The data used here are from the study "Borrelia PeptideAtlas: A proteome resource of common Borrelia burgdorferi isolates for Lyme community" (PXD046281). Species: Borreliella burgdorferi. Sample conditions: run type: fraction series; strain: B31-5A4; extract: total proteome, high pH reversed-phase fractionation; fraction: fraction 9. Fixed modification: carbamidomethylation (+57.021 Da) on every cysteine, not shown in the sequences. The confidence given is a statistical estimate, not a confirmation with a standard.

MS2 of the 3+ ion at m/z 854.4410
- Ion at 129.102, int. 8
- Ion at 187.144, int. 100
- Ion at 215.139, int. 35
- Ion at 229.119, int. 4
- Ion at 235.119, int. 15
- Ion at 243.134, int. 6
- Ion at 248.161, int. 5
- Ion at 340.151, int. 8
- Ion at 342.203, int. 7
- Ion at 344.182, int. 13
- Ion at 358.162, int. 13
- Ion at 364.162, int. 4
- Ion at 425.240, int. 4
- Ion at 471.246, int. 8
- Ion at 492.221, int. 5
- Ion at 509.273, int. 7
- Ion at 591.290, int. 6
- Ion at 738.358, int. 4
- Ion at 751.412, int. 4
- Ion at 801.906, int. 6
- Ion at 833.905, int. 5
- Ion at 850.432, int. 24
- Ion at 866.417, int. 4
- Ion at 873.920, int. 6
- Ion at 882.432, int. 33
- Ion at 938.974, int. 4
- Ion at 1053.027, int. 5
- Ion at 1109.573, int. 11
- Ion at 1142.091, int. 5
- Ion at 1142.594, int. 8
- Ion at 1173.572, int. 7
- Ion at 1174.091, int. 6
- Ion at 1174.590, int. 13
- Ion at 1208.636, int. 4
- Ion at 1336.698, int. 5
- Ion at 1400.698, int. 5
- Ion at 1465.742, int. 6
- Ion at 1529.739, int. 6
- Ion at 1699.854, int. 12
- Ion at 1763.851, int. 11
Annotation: 187.144 [a2], 215.139 [b2], 882.432 [y14^2], 850.432 [y14-CH4SO^2], 235.119 [PH internal], 1174.590 [y19^2 M+1], 344.182 [b3], 358.162 [ELD internal], 1699.854 [y14-CH4SO], 1109.573 [y18^2], 1763.851 [y14], 471.246 [IELD internal], 340.151 [ELD-H2O internal], 1142.594 [y19-CH4SO^2 M+1], 129.102 [y1-H2O], 1173.572 [y9], 509.273 [y4], 342.203 [LDL internal], 1465.742 [y12-CH4SO], 591.290 [PHEQV internal], 1174.091 [y19^2], 1529.739 [y12], 243.134 [IE internal], 801.906 [y13-CH4SO^2], 873.920 [y14-NH3^2], 1053.027 [y17^2], 492.221 [PHEQ internal], 833.905 [y13^2], 1400.698 [y11], 1142.091 [y19-CH4SO^2], 248.161 [y2], 1336.698 [y11-CH4SO], 364.162 [PHE internal], 229.119 [LD internal], 938.974 [y15^2], 1208.636 [y10-CH4SO], 751.412 [y6], 738.358 [PHEQVF internal]
Match: TIELDLLPHEQVFQM[+15.9949]NKNFTK (confidence 99%)
Elemental formula: C115H181N29O35S
Error: +0.6 ppm
Intensity explained: 98%
Backbone bonds with an ion: 12 of 20
Measured neutral mass: 2560.301 Da
Order not shown by the fragments: T1-I2, D5-L6, Q11-V12, F13-M15, N16-K17, N18-F19, T20-K21